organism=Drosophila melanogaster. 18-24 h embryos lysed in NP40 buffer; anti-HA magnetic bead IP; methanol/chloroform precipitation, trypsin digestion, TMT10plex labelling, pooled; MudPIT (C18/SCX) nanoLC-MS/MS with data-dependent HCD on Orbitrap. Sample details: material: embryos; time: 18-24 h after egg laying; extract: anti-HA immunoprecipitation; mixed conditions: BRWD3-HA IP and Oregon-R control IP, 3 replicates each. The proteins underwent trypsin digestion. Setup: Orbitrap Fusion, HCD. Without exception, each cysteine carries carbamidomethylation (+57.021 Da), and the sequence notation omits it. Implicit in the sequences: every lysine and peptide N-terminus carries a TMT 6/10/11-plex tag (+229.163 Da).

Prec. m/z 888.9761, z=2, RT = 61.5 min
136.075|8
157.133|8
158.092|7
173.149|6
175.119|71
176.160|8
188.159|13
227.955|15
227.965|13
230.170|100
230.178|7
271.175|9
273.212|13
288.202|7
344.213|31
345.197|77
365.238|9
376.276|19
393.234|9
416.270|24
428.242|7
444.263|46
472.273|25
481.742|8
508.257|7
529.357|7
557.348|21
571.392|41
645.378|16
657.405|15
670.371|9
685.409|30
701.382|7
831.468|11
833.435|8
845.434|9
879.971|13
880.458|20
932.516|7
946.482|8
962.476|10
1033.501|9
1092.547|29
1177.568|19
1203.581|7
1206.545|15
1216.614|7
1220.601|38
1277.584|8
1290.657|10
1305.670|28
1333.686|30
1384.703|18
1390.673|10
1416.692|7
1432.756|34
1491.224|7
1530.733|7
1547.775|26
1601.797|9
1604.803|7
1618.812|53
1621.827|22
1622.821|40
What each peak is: 175.119 y(1) +R | 288.202 y(2) +I | 657.405 y(6) | 831.468 y(8) +SS | 932.516 y(9) +T | 1092.547 y(10) +C | 1220.601 y(11) +Q | 1333.686 y(12) +I | 1432.756 y(13) +V | 345.197 b(1) +D | 444.263 b(2) +V | 557.348 b(3) +I | 685.409 b(4) +Q | 845.434 b(5) +C | 946.482 b(6) +T | 1177.568 b(9) +SSG | 1290.657 b(10) +L | 158.092 y(1)-NH3 | 271.175 y(2)-NH3 | 1203.581 y(11)-NH3 | 416.270 a(2) | 529.357 a(3) | 879.971 p-H2O++ | 880.458 p-NH3++ | 230.170 tag ion
Sequence: DVIQCTSSGLQAIR (99%)
Modifications: only the fixed ones | Formula: C71[13C]4H130N21[15N]O25S | Precursor mass error: -1.5 ppm | Explained intensity: 53% | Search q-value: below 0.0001 | Protein match: RE22242p (serp, Q86P23) | Position in protein: 69-82 | Organism: Drosophila melanogaster | Order taken from the database: Q11-A12